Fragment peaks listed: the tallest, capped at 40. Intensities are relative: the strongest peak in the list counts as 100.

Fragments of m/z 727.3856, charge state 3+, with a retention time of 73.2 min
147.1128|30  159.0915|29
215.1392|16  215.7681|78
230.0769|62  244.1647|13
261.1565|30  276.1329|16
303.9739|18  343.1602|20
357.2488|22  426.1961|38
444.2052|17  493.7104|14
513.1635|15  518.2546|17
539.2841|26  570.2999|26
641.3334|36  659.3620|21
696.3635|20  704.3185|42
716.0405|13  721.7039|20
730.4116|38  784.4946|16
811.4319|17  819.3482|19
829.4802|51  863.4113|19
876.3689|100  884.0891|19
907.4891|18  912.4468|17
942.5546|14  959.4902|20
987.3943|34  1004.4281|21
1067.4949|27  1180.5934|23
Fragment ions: y1 +K = 147.1128, y3 +PL = 357.2488, y8 = 907.4891, b8 = 959.4902, b16++ = 912.4468, y12-NH3++ = 659.3620, precursor-NH3+++ = 721.7039
Likeliest peptide: [-17.0265]-QINQEHLISQVEGHQVPLK (possible, 60%)
Precursor neutral mass: 2179.135 Da
Probably co-isolated: DNLTLWTSDMQGDGEEQNK (3+), giving b2 = 230.0769, y2 = 261.1565, b3 = 343.1602, b4 = 444.2052, y4 = 518.2546, y6 = 704.3185, y7 = 819.3482, y8 = 876.3689, y9 = 1004.4281

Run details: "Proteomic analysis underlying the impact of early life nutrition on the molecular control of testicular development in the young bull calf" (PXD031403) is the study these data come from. Sample source (organism): Bos taurus. Recorded for this sample: material: testes parenchyma. Protease for the digest: trypsin. The measurements used Q Exactive as the mass spectrometer and HCD for fragmentation.